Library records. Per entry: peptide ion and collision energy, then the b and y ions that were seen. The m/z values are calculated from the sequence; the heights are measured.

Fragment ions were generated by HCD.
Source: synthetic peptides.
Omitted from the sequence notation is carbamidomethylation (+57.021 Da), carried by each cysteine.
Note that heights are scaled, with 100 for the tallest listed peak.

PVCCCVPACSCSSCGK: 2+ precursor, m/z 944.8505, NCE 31
197.128	6 b2
204.134	2 y2
357.159	12 b3
364.165	4 y3
451.197	4 y4
517.190	6 b4
538.229	6 y5
557.210	1 y10++
677.220	12 b5
698.260	4 y6
776.289	10 b6
785.292	8 y7
846.790	2 y14++
945.322	12 y8
1016.359	4 y9
1113.412	100 y10
1212.481	10 y11
1372.511	5 y12
1532.542	6 y13
1692.573	4 y14

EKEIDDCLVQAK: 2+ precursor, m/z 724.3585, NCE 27
147.113	16 y1
218.150	36 y2
258.145	24 b2
346.208	48 y3
387.187	51 b3
445.277	26 y4
500.271	15 b4
502.224	2 b8++
558.361	9 y5
615.298	14 b5
615.787	3 b10++
651.306	3 b11++
659.837	33 y11++
718.392	35 y6
730.325	10 b6
833.419	48 y7
890.356	2 b7
948.445	100 y8
1003.440	8 b8
1061.530	73 y9
1102.509	15 b9
1190.572	94 y10
1230.567	7 b10
1301.604	5 b11

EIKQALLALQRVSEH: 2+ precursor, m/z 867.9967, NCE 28
156.077	100 y1
285.119	15 y2
372.151	31 y3
471.220	8 y4
499.287	23 b4
570.325	15 b5
627.321	15 y5
682.886	8 y12++
683.409	23 b6
746.933	92 y13++
755.379	31 y6
790.462	31 b14++
796.493	23 b7
803.475	23 y14++
939.501	92 y8
980.614	8 b9
1052.585	69 y9
1165.669	54 y10
1236.706	69 y11
1363.842	8 b12
1364.765	54 y12
1579.917	46 b14

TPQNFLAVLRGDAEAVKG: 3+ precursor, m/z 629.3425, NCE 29
199.108	20 b2
204.134	73 y2
303.203	9 y3
327.166	5 b3
374.240	7 y4
441.209	11 b4
508.280	5 y10++
557.814	11 y11++
574.320	7 y6
588.278	11 b5
593.333	29 y12++
649.875	33 y13++
656.854	5 b12++
689.346	100 y7
692.373	9 b13++
701.362	7 b6
723.409	27 y14++
756.894	35 b14++
772.399	5 b7
780.431	56 y15++
792.412	67 b15++
841.947	18 b16++
844.460	67 y16++
871.467	4 b8
892.986	9 y17++

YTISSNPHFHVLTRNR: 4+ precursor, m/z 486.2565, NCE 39
175.119	52 y1
265.118	18 b2
289.162	8 y2
393.888	14 y9+++
426.239	15 y10+++
448.265	16 y7++
521.799	57 y8++
546.311	6 y4
590.328	47 y9++
638.855	100 y10++
659.395	8 y5
666.309	5 b6
695.876	14 y11++
739.392	30 y12++
758.463	7 y6
782.908	82 y13++
839.450	4 y14++
895.522	11 y7
900.421	4 b8

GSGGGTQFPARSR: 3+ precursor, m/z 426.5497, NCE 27
145.061	11 b2
293.675	3 y5++
367.209	5 y6++
431.238	7 y7++
481.762	7 y8++
510.273	16 y9++
538.783	32 y10++
567.294	100 y11++
586.342	2 y5

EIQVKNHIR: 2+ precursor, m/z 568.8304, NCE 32
175.119	68 y1
243.134	14 b2
288.203	20 y2
334.204	9 y5++
371.193	39 b3
383.738	18 y6++
425.262	23 y3
447.767	30 y7++
504.309	34 y8++
539.305	59 y4
667.400	100 y5
766.468	75 y6
894.527	70 y7

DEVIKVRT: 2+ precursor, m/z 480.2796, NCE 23
245.077	80 b2
252.169	2 y4++
276.167	10 y2
308.711	7 y5++
344.145	77 b3
358.245	100 y6++
375.235	35 y3
420.751	44 b7++
422.766	72 y7++
457.229	22 b4
503.330	83 y4
616.414	100 y5
684.393	6 b6
715.482	29 y6

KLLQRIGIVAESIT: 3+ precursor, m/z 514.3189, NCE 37
120.066	100 y1
233.150	5 y2
242.186	6 b2
355.270	4 b3
405.271	8 b7++
461.813	32 b8++
483.329	3 b4
511.348	39 b9++
546.866	33 b10++
611.388	29 b11++
639.430	7 b5
654.904	20 b12++
752.514	6 b6
809.536	7 b7
922.620	17 b8
1021.688	11 b9
1092.725	7 b10
1221.768	6 b11
1308.800	6 b12

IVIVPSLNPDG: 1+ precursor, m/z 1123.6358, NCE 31
213.160	71 b2
288.119	51 y3
326.244	94 b3
402.162	23 y4
425.312	20 b4
515.246	1 y5
522.365	2 b5
609.397	6 b6
699.331	100 y7
722.481	3 b7
798.399	17 y8
836.524	7 b8

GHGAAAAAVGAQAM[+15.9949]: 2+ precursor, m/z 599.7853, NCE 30
166.053	63 y1
195.088	9 b2
237.090	100 y2
252.109	4 b3
304.151	3 b8++
323.146	6 b4
353.685	8 b9++
365.149	16 y3
382.196	29 b10++
394.183	9 b5
417.714	18 b11++
436.186	7 y4
465.220	14 b6
481.744	8 b12++
493.208	20 y5
517.262	14 b13++
536.258	23 b7
592.276	11 y6
607.295	45 b8
663.313	5 y7
706.363	61 b9
734.350	2 y8
763.385	26 b10
834.422	34 b11
962.480	34 b12
1033.517	20 b13

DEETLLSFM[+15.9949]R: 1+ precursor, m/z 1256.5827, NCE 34
175.119	100 y1
245.077	20 b2
322.154	5 y2
374.119	27 b3
469.223	4 y3
475.167	64 b4
556.255	9 y4
588.251	52 b5
701.335	38 b6
782.423	4 y6
788.367	29 b7
883.471	18 y7
935.436	4 b8
1012.513	9 y8
1141.556	23 y9